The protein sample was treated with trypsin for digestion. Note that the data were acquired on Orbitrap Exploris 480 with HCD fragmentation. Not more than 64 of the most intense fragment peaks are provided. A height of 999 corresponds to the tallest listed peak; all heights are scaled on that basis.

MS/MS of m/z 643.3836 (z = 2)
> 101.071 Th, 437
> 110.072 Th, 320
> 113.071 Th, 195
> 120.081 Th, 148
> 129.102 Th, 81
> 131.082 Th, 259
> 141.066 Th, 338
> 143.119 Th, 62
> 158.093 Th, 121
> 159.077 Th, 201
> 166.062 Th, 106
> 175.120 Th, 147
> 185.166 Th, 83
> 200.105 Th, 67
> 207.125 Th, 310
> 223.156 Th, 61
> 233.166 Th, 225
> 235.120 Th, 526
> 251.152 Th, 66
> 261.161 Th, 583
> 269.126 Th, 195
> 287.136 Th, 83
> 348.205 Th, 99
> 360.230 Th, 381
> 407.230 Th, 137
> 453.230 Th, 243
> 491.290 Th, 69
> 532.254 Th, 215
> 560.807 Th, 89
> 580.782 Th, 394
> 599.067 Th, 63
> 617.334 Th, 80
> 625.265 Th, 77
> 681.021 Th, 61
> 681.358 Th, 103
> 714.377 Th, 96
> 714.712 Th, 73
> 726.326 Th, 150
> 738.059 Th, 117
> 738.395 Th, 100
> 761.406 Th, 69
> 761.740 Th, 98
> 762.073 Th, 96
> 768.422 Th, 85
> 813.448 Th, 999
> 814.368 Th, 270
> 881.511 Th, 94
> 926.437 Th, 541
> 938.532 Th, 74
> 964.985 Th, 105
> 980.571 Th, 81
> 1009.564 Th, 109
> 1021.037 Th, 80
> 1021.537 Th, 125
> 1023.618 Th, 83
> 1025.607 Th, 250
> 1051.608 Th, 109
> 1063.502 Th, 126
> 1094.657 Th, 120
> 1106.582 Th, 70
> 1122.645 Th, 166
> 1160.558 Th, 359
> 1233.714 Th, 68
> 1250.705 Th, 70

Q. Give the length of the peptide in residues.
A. Residues: 11.

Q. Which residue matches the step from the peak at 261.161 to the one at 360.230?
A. For a gap of 99.069, the match is valine (V), with residue mass 99.068.

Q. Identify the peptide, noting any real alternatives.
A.
- IFVIPVEEAIR (0.99)

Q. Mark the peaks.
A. {"y1": 175.120, "y5": 617.334, "y7": 813.448, "y7²⁺": 407.230, "y9": 1025.607, "b2": 261.161, "b3": 360.230, "y1-NH3": 158.093, "a2": 233.166, "F immonium": 120.081}
Looks chimeric with: GTQAAVLVDRFHIPHISTGDMFR/4 at m/z 642.84, with b2 159.077, b3 287.136, y3 453.230, y6 726.326, y9 1063.502, y10 1160.558